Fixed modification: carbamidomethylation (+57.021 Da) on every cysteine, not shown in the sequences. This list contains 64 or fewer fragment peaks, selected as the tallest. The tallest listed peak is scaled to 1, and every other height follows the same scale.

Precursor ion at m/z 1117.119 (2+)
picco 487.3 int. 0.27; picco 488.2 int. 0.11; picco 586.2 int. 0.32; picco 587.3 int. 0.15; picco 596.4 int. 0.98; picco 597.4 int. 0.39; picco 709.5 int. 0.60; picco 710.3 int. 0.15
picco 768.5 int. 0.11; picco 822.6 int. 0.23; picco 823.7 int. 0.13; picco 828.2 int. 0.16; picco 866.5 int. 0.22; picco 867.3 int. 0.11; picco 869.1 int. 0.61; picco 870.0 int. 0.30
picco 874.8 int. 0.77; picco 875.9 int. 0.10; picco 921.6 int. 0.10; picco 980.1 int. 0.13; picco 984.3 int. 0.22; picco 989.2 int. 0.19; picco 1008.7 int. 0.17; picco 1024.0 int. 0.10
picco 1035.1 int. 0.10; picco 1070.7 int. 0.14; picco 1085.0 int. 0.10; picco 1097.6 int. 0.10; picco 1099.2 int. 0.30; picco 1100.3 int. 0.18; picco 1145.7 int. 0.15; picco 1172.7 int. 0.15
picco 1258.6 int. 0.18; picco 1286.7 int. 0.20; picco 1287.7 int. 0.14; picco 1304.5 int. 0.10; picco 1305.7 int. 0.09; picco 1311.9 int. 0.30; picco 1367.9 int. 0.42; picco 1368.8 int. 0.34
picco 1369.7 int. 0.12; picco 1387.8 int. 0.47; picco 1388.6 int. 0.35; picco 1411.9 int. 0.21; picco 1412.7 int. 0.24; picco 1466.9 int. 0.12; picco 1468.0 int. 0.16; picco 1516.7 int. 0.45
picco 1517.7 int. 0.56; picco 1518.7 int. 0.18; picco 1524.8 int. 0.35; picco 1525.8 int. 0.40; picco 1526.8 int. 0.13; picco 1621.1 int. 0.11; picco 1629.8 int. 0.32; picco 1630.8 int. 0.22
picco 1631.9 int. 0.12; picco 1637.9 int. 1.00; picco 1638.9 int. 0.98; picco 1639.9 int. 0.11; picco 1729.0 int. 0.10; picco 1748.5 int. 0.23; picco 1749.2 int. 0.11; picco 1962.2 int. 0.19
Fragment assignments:
596.4	y6
597.4	y6 iso1
709.5	y7
710.3	y7 iso1
822.6	y8
823.7	y8 iso1
866.5	b8
867.3	b8 iso1
874.8	y17++
921.6	y9
1070.7	b10
1145.7	y11-H2O
1367.9	y13
1368.8	y13 iso1
1411.9	b13
1466.9	y14
1524.8	b14
1525.8	b14 iso1
1637.9	b15
1638.9	b15 iso1
1962.2	b19
Best hit: DQLEPALVGM[Oxidation]ELVIIPAGVPR, confident
Calculated monoisotopic mass: 2232.2188 Da; Cleavages seen: 9 of 20; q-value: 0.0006; Source protein: Malate dehydrogenase (KP509_28G009700, A0A8T2RC08); Residues: 105-125; Organism: Ceratopteris richardii; Neutral mass: 2232.223 Da; Residues the ladder does not order: D1-E4, P5-L7, G9-M10, E11-L12, P16-V19, P20-R21

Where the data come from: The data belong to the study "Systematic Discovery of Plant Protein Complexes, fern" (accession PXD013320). The material is from Ceratopteris richardii. Recorded for this sample: run type: fraction series; material: frond extract; extract: native extract, size exclusion chromatography. Protein digestion was performed with trypsin. Source instrument: Orbitrap Fusion. The fragment scans are low resolution (about ±0.5 m/z).